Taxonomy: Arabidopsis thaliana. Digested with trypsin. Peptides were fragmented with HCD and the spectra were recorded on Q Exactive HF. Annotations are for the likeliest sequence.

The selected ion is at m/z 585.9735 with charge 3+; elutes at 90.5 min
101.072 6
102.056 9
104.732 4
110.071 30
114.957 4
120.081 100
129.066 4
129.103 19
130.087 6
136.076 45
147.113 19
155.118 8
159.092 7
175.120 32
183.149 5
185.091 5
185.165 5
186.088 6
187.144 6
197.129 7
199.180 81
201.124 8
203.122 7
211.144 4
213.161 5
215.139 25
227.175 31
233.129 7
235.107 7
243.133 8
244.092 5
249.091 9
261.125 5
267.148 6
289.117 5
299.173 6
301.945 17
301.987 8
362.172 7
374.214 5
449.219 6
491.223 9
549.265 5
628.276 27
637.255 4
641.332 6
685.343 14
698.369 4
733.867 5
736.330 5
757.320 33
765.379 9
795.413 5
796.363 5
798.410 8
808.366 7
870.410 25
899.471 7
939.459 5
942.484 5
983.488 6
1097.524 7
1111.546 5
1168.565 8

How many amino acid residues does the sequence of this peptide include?
15 residues.

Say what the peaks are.
175.12: y1+ +R; 491.22: y4+ +SND; 628.28: y5+ +H; 757.32: y6+ +E; 870.41: y7+ +I; 983.49: y8+ +L; 1097.52: y9+ +N; 549.27: y9++; 1168.57: y10+ +A; 641.33: y11++ +L; 765.38: y13++ +M(+15.99)T; 227.18: b2+ +LI; 374.21: b3+ +M(+15.99); 199.18: a2+; 299.17: LAN internal; 362.17: IM(+15.99)T internal; 102.06: imm E; 110.07: imm H

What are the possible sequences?
LIM(+15.99)TLANLIEHSNDR (firm)

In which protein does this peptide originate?
Aminopeptidase (Q9LT83), residues 25 to 39 (other genes whose proteins hold it: 3).